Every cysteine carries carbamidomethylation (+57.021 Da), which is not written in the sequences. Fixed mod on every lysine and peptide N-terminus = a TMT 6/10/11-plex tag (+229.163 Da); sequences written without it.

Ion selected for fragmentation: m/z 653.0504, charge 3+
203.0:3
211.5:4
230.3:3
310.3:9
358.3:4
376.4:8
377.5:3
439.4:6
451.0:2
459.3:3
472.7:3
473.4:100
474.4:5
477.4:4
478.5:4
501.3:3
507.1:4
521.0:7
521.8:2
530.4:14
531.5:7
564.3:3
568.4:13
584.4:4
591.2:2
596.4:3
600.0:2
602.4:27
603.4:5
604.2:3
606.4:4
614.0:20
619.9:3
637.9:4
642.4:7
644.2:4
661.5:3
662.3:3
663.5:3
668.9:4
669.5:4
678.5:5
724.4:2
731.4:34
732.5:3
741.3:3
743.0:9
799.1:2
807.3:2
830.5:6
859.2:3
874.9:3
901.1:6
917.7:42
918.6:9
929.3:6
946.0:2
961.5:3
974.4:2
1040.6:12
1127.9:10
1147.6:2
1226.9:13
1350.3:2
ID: VLAEFQPLVEEPK, 99%
PTMs: only the fixed ones; Precursor mass error: -2.2 ppm; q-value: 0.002; Species: Mus musculus; Neutral mass: 1956.129 Da; Termini: one end was not made by the enzyme; Order not fixed by the main ion series: V1-E4, F5-Q6, P7-L8
Ions assigned: 376.4: y1+, 377.5: y1+ 13C, 459.3: b6++, 473.4: y2+, 474.4: y2+ 13C, 521.0: y7++, 584.4: y3-H2O+, 602.4: y3+, 603.4: y3+ 13C, 614.0: b9++, 642.4: b4+, 678.5: b10++, 731.4: y4+, 732.5: y4+ 13C, 743.0: b11++, 830.5: y5+, 917.7: b6+, 918.6: b6+ 13C, 1040.6: y7+, 1127.9: b8+, 1226.9: b9+

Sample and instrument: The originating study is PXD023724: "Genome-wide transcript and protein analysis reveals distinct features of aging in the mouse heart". The sample was taken from Mus musculus. Recorded for this sample: strain: Diversity Outbred; material: heart; mixed in run: 10 mice of ages 6, 12 and 18 months, both sexes. The protease here was trypsin. The instrument in this experiment was Orbitrap Fusion; ions were fragmented by CID. Expect fragment mass errors of up to 0.5 m/z.